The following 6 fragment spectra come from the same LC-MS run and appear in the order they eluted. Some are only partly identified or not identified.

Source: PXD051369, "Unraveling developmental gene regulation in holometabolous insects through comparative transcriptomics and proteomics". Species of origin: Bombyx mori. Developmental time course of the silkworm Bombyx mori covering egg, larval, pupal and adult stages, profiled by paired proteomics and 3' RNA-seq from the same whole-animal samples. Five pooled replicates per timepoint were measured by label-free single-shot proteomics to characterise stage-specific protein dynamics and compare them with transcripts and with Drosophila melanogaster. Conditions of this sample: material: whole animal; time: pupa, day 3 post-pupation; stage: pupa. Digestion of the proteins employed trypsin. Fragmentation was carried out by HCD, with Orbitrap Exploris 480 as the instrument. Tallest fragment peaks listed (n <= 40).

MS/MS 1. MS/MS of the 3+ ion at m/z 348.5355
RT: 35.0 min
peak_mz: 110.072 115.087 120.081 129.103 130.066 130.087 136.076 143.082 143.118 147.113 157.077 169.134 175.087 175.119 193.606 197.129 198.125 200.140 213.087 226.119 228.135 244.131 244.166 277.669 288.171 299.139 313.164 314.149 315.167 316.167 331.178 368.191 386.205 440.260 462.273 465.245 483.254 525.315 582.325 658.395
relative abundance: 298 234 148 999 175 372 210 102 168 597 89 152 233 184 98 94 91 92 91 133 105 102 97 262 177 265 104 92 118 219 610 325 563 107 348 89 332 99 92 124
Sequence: AAKDPVLW[+15.9949]K [0.70]; another sequence or form [0.30]
Peak annotations: 147.113 y1, 462.273 y3, 658.395 y5, 143.082 b2, 386.205 b4, 193.606 b4 2+, 483.254 b5, 582.325 b6, 129.103 y1-H2O, 130.087 y1-NH3, 331.178 y2-H2O, 368.191 b4-H2O, 465.245 b5-H2O, 115.087 a2, 315.167 int. AKD

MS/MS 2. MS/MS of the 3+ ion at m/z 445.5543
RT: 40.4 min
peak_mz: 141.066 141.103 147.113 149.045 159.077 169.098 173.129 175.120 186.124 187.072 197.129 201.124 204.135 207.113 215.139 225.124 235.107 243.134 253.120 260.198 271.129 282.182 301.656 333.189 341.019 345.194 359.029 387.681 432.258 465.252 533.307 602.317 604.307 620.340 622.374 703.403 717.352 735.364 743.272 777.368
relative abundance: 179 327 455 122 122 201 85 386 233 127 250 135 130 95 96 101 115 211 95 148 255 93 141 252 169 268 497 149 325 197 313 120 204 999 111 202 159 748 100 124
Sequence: LK[+57.0215]FDGDHGNFK [0.30]; [+57.0215]-LKFDGDHGNFK [0.10]; another sequence or form [0.60]
The site of the modification is ambiguous.
Peak annotations (first sequence): 147.113 y1, 465.252 y4, 301.656 y5 2+, 387.681 y7 2+, 282.182 b2-NH3, 141.103 b2-H2O 2+

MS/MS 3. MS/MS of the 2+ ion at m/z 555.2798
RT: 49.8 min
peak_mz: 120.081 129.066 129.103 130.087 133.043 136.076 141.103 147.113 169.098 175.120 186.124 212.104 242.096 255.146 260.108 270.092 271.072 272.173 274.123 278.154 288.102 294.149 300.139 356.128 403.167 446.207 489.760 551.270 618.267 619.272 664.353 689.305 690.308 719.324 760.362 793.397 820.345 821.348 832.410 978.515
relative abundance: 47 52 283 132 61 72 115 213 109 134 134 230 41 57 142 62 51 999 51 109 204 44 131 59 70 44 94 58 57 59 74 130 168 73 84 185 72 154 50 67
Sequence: MK[+57.0215]ELC[+57.0215]IMK [0.75]; another sequence or form [0.25]
Peak annotations: 147.113 y1, 278.154 y2, 551.270 y4, 664.353 y5, 793.397 y6, 978.515 y7, 489.760 y7 2+, 446.207 b3, 719.324 b5, 832.410 b6, 129.103 y1-H2O, 130.087 y1-NH3, 300.139 b2-NH3, 403.167 int. ELC[+57.0215], 133.043 C(cam) immonium

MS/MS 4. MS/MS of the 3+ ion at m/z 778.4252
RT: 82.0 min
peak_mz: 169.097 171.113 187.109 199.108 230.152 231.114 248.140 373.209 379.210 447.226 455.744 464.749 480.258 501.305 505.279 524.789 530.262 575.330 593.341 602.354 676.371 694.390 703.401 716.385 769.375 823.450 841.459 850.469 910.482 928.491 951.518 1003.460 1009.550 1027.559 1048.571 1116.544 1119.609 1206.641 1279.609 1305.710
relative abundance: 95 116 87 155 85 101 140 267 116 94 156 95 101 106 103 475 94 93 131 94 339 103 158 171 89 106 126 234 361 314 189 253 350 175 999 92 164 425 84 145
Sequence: LQHTITFSVVSAPTFTTKPEK as its M+1 isotope [0.99]
Mods: none
Bond coverage: 16 of 20
Peak annotations: 373.209 y3, 187.109 y3 2+, 501.305 y4, 602.354 y5, 703.401 y6, 850.469 y7, 951.518 y8, 1048.571 y9, 524.789 y9 2+, 1119.609 y10, 1206.641 y11, 1305.710 y12, 379.210 b3, 480.258 b4, 593.341 b5, 694.390 b6, 841.459 b7, 928.491 b8, 464.749 b8 2+, 1027.559 b9, 575.330 b5-H2O, 823.450 b7-H2O, 910.482 b8-H2O, 455.744 b8-H2O 2+, 1009.550 b9-H2O, 505.279 b9-H2O 2+, 169.097 int. AP, 171.113 int. PT-CO, 199.108 int. PT, 230.152 int. TK, 447.226 int. PTFT, 676.371 int. PTFTTK

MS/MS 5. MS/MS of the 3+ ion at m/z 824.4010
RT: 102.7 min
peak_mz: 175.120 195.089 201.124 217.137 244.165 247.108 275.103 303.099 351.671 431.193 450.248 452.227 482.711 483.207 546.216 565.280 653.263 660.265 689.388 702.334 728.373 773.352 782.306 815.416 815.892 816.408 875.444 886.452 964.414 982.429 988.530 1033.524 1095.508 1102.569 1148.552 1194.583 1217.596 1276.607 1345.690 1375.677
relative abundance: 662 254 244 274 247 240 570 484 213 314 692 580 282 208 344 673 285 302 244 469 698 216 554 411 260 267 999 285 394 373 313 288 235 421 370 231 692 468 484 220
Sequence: HGNDSAAELSLVQDFALHN[+0.9840]GAFR as its M+1 isotope [0.90]
Mods: deamidation on N19
Bond coverage: 14 of 22
Peak annotations: 175.120 y1, 450.248 y4, 565.280 y5, 702.334 y6, 351.671 y6 2+, 815.416 y7, 886.452 y8, 1033.524 y9, 1148.552 y10, 1276.607 y11, 1375.677 y12, 195.089 b2, 653.263 b7, 782.306 b8, 982.429 b10, 1095.508 b11, 1194.583 b12, 964.414 b10-H2O, 482.711 b10-H2O 2+, 483.207 b10-NH3 2+, 201.124 int. LS

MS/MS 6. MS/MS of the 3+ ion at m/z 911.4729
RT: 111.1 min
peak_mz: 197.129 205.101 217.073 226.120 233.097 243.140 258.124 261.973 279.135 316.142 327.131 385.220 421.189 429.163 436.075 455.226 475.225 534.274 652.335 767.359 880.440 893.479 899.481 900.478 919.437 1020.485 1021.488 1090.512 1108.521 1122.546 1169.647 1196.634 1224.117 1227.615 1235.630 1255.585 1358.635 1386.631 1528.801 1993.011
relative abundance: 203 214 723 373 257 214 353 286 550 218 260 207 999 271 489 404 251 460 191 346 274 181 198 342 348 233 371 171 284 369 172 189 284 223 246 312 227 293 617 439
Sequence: SVVPDNKPFGYPFDRPVLPQYFK plus a sodium ion in place of a proton (+21.982 Da), site not determined [0.35]; another sequence or form [0.65]
Peak annotations: 1528.801 y12, 1993.011 y16, 1224.117 y20 2+